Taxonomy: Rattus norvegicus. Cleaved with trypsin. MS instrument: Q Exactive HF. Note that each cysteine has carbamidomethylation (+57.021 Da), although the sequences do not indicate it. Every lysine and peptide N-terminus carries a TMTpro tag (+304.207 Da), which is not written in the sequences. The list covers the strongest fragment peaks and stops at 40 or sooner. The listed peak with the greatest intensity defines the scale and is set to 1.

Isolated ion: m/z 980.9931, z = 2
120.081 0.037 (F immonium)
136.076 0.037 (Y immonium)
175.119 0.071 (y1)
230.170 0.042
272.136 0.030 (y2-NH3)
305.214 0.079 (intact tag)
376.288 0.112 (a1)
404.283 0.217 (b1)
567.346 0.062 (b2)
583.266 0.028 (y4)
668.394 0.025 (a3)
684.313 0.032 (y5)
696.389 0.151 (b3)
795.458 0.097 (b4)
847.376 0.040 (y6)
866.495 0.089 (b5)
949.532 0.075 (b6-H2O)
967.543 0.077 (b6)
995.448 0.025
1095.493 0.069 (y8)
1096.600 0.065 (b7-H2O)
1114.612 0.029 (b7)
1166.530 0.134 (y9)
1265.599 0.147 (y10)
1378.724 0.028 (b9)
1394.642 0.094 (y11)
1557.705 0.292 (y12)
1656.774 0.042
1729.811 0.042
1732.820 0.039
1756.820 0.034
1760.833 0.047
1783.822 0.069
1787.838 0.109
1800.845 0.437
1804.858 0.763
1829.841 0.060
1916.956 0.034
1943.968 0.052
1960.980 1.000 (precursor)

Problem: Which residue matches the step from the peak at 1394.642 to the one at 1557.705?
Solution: Measured gap 163.063 versus residue mass 163.063: a match to tyrosine (Y).

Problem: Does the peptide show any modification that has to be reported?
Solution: The answer is no.

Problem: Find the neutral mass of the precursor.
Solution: The value is 1959.972 Da, the product of (m/z − 1.00728) and 2.

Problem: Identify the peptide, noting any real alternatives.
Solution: VYEVATFYTMYNR
Match probability: 0.99

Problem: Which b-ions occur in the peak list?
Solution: b1, b2, b3, b4, b5, b6, b7 and b9.